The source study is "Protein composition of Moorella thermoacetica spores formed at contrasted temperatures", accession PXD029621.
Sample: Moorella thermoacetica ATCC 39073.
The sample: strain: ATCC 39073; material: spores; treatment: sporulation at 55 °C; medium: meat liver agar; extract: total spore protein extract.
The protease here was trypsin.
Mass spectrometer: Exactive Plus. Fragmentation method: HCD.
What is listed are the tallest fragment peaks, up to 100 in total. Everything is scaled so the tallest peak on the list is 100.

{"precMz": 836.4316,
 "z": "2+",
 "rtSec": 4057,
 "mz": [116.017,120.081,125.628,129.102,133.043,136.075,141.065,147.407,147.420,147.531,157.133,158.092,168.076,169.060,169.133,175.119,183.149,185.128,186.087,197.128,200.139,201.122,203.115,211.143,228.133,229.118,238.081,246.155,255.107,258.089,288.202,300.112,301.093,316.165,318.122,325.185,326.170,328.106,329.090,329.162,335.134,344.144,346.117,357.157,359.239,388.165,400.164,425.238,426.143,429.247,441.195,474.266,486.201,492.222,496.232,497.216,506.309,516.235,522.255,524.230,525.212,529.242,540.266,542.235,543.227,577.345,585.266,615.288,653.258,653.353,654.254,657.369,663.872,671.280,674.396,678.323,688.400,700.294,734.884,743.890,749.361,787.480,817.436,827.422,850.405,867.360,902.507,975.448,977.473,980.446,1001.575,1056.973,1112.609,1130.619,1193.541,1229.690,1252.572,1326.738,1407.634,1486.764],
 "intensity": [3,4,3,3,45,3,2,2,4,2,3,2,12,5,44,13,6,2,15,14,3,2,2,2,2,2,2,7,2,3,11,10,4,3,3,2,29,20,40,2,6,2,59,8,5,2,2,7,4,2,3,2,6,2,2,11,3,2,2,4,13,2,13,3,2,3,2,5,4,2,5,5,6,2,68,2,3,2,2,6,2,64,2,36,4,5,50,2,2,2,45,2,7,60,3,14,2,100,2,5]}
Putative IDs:
* QGC(cam)PVEVDIPAFIAR, firm, 99%
Molecular formula: C74H118N20O22S | Calculated mass: 1670.8450 Da | Bond coverage: 13 of 14 | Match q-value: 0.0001 | Precursor neutral mass: 1670.849 Da | Order not shown by the fragments: Q1-G2
Fragment ions: 1326.738 is y12 | 674.396 is y6 | 787.480 is y7 | 1130.619 is y10 | 346.117 is b3 | 902.507 is y8 | 1001.575 is y9 | 133.043 is imm C(cam) | 169.133 is internal PV-CO | 329.090 is b3-NH3 | 827.422 is p-H2O²⁺ | 326.170 is internal PVE | 328.106 is b3-H2O | 186.087 is b2 | 1229.690 is y11 | 197.128 is internal PV | 525.212 is b5-NH3 | 540.266 is internal PVEVD | 175.119 is y1 | 168.076 is b2-H2O | 357.157 is internal C(cam)PV | 246.155 is y2 | 425.238 is internal PVEV | 1112.609 is y10-H2O | 663.872 is y12²⁺ | 183.149 is internal IP-CO | 743.890 is y13²⁺ | 486.201 is internal C(cam)PVE | 867.360 is b8-H2O | 1486.764 is y13 | 654.254 is b6-NH3 | 359.239 is y3 | 657.369 is y6-NH3 | 169.060 is b2-NH3 | 120.081 is imm F | 426.143 is b4-NH3 | 524.230 is b5-H2O | 258.089 is internal C(cam)P | 506.309 is y4 | 542.235 is b5 | 318.122 is a3 | 577.345 is y5 | 157.133 is internal IA-CO | 316.165 is internal PAF | 429.247 is internal IPAF | 229.118 is internal VE | 653.353 is internal PVEVDI | 158.092 is a2 | 671.280 is b6 | 211.143 is internal IP | 734.884 is y13-H2O²⁺ | 201.122 is internal VE-CO | 980.446 is b9-H2O | 185.128 is internal IA | 344.144 is internal EVD